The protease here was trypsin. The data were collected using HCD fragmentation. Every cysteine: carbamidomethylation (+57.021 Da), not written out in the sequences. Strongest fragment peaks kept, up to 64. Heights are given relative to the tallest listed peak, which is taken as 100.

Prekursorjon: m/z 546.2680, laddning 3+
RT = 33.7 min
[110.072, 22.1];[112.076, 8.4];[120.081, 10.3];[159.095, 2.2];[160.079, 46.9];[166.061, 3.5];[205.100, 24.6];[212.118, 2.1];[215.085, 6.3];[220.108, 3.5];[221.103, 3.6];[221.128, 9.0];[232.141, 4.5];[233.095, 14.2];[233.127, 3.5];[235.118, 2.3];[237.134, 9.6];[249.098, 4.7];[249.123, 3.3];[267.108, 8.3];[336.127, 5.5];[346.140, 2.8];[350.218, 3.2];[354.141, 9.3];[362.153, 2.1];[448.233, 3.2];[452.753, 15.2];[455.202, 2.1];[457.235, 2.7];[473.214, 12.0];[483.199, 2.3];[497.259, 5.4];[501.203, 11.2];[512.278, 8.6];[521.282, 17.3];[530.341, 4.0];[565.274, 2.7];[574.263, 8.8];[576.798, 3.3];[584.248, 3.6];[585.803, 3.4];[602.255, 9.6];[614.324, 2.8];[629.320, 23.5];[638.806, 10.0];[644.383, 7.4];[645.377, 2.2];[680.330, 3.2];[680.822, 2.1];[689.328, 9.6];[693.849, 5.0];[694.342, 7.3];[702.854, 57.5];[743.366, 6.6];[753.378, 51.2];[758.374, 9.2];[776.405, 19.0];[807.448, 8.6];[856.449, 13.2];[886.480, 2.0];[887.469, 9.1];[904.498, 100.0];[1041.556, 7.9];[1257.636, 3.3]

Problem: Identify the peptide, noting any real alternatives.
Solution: MTFSEHPYNNLRK - secure

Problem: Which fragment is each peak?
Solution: imm H at 110.072, imm F at 120.081, a2+ at 205.100, b2-H2O+ at 215.085, internal-TF-CO at 221.128, b2+ at 233.095, internal-HP at 235.118, internal-EH-H2O at 249.098, internal-TF at 249.123, internal-EH at 267.108, internal-SEH at 354.141, b3-H2O+ at 362.153, y7++ at 452.753, y8++ at 521.282, y4+ at 530.341, y9-H2O++ at 576.798, y9++ at 585.803, y10++ at 629.320, y5+ at 644.383, y11-H2O++ at 693.849, y11-NH3++ at 694.342, y11++ at 702.854, y12++ at 753.378, y6+ at 807.448, y7-NH3+ at 887.469, y7+ at 904.498, y8+ at 1041.556, y10+ at 1257.636

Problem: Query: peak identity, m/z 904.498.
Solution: The signal at m/z 904.498 corresponds to y7+, namely the last 7 residues (PYNNLRK), charge 1+.

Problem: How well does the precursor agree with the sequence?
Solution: Calculation gives m/z 546.2682, hence an error of -0.4 ppm.